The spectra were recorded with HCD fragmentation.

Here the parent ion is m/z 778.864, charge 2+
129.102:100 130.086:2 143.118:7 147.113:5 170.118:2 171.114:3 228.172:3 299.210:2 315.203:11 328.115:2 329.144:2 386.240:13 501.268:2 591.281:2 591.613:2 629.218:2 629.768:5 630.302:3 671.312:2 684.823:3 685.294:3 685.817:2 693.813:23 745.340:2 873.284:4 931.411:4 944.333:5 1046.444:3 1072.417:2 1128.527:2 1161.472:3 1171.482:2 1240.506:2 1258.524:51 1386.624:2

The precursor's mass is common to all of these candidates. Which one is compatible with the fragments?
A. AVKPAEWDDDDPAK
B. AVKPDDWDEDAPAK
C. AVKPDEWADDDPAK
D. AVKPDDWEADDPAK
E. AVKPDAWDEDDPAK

B fits best.

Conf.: very high
Labelled peaks: 129.102 (y(1)-H2O) | 130.086 (y(1)-NH3) | 143.118 (a(2)) | 147.113 (y(1)) | 171.114 (b(2)) | 228.172 (internal VK) | 299.210 (b(3)) | 315.203 (y(3)) | 328.115 (internal PDD) | 386.240 (y(4)) | 501.268 (y(5)) | 629.218 (internal PDDWD) | 629.768 (y(11)^2) | 630.302 (y(6)) | 685.294 (y(12)-NH3^2) | 693.813 (y(12)^2) | 745.340 (y(7)) | 931.411 (y(8)) | 1046.444 (y(9)) | 1161.472 (y(10)) | 1171.482 (b(10)) | 1240.506 (y(11)-H2O) | 1258.524 (y(11)) | 1386.624 (y(12))